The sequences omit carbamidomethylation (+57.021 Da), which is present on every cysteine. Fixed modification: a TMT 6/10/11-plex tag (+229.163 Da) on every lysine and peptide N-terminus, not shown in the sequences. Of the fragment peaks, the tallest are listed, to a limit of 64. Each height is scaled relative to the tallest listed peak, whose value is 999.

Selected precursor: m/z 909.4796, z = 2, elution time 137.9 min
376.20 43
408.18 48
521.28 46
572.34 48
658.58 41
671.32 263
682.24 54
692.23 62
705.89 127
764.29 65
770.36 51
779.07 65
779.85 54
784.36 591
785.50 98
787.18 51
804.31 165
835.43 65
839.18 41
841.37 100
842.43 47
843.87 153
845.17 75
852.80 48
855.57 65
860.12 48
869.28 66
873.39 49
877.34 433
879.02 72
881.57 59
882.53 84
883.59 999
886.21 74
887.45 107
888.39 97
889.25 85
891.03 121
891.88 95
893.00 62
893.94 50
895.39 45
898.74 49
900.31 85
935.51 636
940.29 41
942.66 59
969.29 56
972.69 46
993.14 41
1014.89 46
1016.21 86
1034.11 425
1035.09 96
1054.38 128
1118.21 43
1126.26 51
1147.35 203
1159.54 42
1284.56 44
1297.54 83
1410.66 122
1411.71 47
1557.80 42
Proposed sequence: VNEVIVGNDQLM[Oxidation]EI (confident)
PTMs: oxidation on M12
Chemical formula: C75[13C]4H133N18[15N]O27S
Intensity explained: 55%
Backbone bonds with an ion: 9 of 13
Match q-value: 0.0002
From protein: Translation initiation factor eIF2B subunit gamma (EIF2B3, Q9NR50)
Species: Homo sapiens
Precursor neutral mass: 1816.945 Da
Labelled peaks: 408.18 = y3+ +M[Oxidation]EI; 521.28 = y4+ +L; 764.29 = y6+ +DQ; 935.51 = y8+ +GN; 1034.11 = y9+ +V; 1147.35 = y10+ +I; 572.34 = b3+ +VNE; 671.32 = b4+ +V; 784.36 = b5+ +I; 883.59 = b6+ +V; 940.29 = b7+ +G; 1054.38 = b8+ +N; 1297.54 = b10+ +DQ; 1410.66 = b11+ +L; 1557.80 = b12+ +M[Oxidation]; 855.57 = a6+; 900.31 = prec-H2O++; 785.50 = b5+ 13C; 1035.09 = y9+ 13C; 1411.71 = b11+ 13C

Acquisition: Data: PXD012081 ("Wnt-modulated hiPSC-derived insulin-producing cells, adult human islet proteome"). organism=Homo sapiens. Enzymatic digestion was performed using trypsin. Peptides were fragmented with CID and the spectra were recorded on Orbitrap Fusion. The fragment scans are low resolution (about ±0.5 m/z).